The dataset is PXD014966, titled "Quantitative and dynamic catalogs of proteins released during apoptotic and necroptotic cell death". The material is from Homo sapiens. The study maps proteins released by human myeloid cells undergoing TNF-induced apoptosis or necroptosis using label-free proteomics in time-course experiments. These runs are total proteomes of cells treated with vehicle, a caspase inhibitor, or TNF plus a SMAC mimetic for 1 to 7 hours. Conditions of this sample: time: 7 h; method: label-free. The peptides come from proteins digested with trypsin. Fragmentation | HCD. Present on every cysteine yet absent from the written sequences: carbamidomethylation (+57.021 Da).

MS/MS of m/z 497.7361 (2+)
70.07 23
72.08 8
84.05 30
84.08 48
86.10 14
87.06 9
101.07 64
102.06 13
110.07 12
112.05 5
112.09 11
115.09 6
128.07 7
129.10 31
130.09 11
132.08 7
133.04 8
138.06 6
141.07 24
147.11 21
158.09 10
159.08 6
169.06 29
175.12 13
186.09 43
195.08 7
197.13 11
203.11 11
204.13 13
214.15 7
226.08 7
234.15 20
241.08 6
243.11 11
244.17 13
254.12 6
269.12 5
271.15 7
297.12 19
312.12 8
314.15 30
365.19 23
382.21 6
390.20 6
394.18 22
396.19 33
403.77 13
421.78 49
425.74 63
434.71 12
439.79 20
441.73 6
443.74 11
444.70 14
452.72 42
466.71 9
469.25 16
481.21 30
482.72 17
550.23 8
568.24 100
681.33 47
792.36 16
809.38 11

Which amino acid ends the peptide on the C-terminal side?
K, that is, lysine.

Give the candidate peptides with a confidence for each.
ANQLSSCSK
Conf.: 0.99

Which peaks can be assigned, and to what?
84.05	imm. Q-NH3
84.08	imm. K-NH3
86.10	imm. L/I
87.06	imm. N
101.07	imm. Q
129.10	y1-H2O
130.09	y1-NH3
133.04	imm. C(cam)
147.11	y1
158.09	a2
169.06	b2-NH3
186.09	b2
234.15	y2
297.12	b3-NH3
314.15	b3
394.18	y3
396.19	y7-H2O++
481.21	y4
550.23	y5-H2O
568.24	y5
681.33	y6
792.36	y7-NH3
809.38	y7

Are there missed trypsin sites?
Count: 0.

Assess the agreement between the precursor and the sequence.
That is an error of +2.7 ppm, since the calculated m/z is 497.7347.